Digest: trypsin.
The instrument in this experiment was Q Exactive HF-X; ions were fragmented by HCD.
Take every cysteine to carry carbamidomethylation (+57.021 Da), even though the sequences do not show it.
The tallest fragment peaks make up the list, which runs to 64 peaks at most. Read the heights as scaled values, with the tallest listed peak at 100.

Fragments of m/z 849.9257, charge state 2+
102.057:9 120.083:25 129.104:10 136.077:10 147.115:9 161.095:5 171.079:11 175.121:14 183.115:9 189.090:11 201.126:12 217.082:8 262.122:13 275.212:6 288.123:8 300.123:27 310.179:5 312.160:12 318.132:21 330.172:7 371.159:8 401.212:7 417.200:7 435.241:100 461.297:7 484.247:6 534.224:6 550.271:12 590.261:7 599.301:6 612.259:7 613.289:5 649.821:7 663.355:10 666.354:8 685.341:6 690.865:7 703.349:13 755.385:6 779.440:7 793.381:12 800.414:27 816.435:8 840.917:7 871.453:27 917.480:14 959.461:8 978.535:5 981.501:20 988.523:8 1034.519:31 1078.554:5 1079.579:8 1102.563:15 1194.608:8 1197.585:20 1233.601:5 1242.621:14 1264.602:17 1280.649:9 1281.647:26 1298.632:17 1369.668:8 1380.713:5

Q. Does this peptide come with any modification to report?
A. Negative.

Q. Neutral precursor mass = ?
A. A neutral mass of 1697.837 Da follows from (m/z − 1.00728) × 2.

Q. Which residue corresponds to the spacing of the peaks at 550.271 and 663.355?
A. The gap amounts to 113.084; the matching residue is leucine or isoleucine (L/I) at residue mass 113.084.

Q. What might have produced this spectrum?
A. {"ISEATYYAHLDPYR": "confident, 99%"}

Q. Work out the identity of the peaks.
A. 435.241: y_3; 1034.519: y_8; 871.453: y_7; 800.414: y_6; 1197.585: y_9; 1264.602: b_11; 1298.632: y_10; 175.121: y_1; 550.271: y_4; 201.126: b_2; 793.381: y_13^2; 312.160: b_3-18; 136.077: imm Y; 663.355: y_5; 102.057: imm E; 183.115: b_2-18; 288.123: int SEA; 1369.668: y_11; 840.917: precursor-18^2; 401.212: b_4; 649.821: y_10^2; 330.172: b_3; 484.247: b_5-18; 685.341: y_11^2; 599.301: y_9^2
Likely interfering peptide: YSESMNATILDENGR/2 at m/z 850.40, with 590.261: y_5; 703.349: y_6; 816.435: y_7; 917.480: y_8; 988.523: y_9; 1102.563: y_10; 1233.601: y_11